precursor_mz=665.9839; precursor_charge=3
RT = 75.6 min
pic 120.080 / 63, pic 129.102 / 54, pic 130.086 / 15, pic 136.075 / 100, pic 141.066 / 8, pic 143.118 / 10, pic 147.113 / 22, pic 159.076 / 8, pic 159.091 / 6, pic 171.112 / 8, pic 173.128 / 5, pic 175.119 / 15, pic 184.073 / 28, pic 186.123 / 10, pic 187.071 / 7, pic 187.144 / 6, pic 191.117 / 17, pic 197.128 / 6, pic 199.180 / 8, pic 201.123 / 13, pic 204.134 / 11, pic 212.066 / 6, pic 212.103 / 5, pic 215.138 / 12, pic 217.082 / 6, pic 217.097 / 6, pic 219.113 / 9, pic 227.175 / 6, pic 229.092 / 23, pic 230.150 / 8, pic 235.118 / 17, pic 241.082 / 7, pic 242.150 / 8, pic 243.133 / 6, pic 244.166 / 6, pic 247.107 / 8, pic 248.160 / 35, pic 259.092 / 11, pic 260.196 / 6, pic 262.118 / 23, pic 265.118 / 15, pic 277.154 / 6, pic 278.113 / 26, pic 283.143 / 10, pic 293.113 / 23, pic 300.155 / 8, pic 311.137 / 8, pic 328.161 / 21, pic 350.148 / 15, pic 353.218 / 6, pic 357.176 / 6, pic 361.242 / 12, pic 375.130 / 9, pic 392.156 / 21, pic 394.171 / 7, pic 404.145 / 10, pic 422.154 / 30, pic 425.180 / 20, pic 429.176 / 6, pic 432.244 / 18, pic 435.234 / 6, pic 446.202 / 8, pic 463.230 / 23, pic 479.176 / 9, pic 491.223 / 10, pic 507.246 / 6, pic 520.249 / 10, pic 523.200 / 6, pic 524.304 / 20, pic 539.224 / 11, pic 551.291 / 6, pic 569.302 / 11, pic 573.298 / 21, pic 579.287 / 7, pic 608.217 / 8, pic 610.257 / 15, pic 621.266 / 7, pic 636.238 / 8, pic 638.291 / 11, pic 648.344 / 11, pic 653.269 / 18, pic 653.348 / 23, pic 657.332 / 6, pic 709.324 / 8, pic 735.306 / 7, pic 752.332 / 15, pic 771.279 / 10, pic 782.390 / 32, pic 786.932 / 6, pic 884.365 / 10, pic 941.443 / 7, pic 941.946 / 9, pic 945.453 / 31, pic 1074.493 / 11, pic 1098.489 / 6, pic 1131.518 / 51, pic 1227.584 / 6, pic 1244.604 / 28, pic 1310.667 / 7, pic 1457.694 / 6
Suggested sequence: [Carbamyl]-AFYNNVLGEYEEYITK, 99%
Mods: carbamylation on the N-terminus; Theoretical neutral mass: 1994.9262 Da; Error: +1.9 ppm; Share of listed intensity explained: 66%; Bonds covered: 15 of 15; Protein match: Ornithine aminotransferase, mitochondrial (OAT, P04181); Taxon: Homo sapiens; Order not shown by the fragments: none
Ion assignments:
120.080,imm F
129.102,y1-H2O
130.086,y1-NH3
136.075,imm Y
143.118,internal-LG-CO
147.113,y1
159.076,internal-GE-CO
171.112,internal-LG
187.071,internal-GE
187.144,internal-IT-CO
197.128,internal-IT-H2O
215.138,internal-IT
229.092,internal-NN
230.150,y2-H2O
241.082,internal-EE-H2O
248.160,y2
259.092,internal-EE
262.118,b2
265.118,internal-EY-CO
277.154,internal-YI
278.113,internal-YN
283.143,internal-FY-CO
293.113,internal-EY
300.155,internal-LGE
311.137,internal-FY
328.161,internal-NNV
361.242,y3
392.156,internal-YNN
404.145,internal-EYE-H2O
422.154,internal-EYE
425.180,b3
479.176,internal-GEYE
491.223,internal-YNNV
507.246,internal-EYIT
524.304,y4
539.224,b4
636.238,b5-NH3
653.269,b5
653.348,y5
735.306,b6-NH3
752.332,b6
782.390,y6
941.443,y15++
941.946,y15++ M+1
945.453,y7
1074.493,y8
1131.518,y9
1227.584,y10-NH3
1244.604,y10

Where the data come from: The sample was prepared from Homo sapiens. Recorded for this sample: clinical group: histologically normal; time: fetal; material: testis; extract: basic reversed-phase peptide fractionation; method: basic reversed-phase fractionation, LTQ Orbitrap Elite; fraction: 08. The digestion used trypsin. Ion dissociation was performed by HCD.